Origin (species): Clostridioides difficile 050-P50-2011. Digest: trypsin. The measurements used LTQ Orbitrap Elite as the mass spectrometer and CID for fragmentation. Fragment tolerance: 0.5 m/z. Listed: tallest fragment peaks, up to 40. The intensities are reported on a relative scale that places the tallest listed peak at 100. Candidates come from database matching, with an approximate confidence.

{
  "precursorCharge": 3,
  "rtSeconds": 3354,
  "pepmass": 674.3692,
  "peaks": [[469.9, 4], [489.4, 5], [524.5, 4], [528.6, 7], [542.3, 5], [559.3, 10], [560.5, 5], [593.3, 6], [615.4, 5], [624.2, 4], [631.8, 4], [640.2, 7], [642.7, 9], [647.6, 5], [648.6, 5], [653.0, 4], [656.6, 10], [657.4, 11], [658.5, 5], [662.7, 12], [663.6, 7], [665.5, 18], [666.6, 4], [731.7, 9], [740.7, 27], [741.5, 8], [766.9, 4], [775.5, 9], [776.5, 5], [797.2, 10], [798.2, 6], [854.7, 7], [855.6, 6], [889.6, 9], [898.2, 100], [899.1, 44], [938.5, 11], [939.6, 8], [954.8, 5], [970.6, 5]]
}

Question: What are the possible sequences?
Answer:
- LLSDIGENKIYTNAALSAK (very strong)

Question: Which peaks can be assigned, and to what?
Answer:
469.9 → y9 2+
489.4 → y5
647.6 → y12 2+
657.4 → y7-NH3
658.5 → y7-NH3 13C
665.5 → b12-H2O 2+
740.7 → y14 2+
766.9 → b14 2+
775.5 → y8
776.5 → y8 13C
797.2 → y15 2+
854.7 → y16 2+
898.2 → y17 2+
938.5 → y9
939.6 → y9 13C
970.6 → b9